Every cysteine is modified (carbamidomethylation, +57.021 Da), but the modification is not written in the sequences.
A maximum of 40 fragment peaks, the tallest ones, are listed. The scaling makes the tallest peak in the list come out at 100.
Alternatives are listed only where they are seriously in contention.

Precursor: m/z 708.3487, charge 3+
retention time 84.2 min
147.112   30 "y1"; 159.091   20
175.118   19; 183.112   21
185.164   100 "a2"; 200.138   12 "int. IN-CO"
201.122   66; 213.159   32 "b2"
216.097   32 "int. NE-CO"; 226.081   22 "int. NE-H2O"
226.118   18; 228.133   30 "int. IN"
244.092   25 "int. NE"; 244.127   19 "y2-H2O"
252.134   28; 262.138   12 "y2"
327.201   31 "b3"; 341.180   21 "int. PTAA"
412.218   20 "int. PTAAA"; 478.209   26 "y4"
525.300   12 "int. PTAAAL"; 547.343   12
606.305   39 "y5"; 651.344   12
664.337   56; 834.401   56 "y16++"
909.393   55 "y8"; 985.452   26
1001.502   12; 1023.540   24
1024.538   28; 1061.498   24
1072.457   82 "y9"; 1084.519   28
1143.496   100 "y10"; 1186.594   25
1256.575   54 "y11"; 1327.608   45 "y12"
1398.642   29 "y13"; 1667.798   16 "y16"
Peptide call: VINEPTAAALAYGMDKSEDK
Reliability: 0.99
PTMs: none; Formula: C91H147N23O33S; Calculated monoisotopic mass: 2122.0252 Da; Precursor error: -0.5 ppm; Backbone bonds with an ion: 13 of 19; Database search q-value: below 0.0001; Neutral mass: 2122.024 Da; Stretches of unproven order: V1-I2, P5-A7, G13-D15, S17-E18

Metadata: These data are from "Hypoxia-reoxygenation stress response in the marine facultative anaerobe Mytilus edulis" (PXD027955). Source organism: Mytilus edulis. Experimental condition: material: digestive gland mitochondria; extract: phosphoprotein enrichment; treatment: hypoxia-reoxygenation (10 min anoxia, 15 min reoxygenation). Enzymatic digestion was performed using trypsin. The mass spectrometer was Q Exactive.